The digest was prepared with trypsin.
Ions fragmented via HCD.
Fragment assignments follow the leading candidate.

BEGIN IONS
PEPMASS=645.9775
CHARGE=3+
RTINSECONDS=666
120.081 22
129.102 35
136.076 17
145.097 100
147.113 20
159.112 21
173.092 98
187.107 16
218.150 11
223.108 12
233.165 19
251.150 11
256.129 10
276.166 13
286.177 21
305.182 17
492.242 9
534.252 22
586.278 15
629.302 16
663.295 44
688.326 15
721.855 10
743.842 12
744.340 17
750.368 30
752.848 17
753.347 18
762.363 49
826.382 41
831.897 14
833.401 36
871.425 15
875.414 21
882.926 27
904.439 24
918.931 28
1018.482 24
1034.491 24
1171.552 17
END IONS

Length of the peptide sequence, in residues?
Number of residues: 17.

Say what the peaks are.
y2: 276.166
y4: 492.242
y5: 629.302
y7: 871.425
y8: 1034.491
y9: 1171.552
y9^2: 586.278
y12^2: 721.855
y13^2: 750.368
y14^2: 831.897
y15^2: 875.414
y16^2: 918.931
b2: 187.107
b3-H2O: 256.129
a2: 159.112
immonium Y: 136.076

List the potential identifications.
VSSYGGTLHYELHSETR, confident, 99%

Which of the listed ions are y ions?
y2, y4, y5, y7, y8, y9, y12, y13, y14, y15 and y16.

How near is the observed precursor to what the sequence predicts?
The calculated m/z equals 645.9780; accordingly, the error equals -0.8 ppm.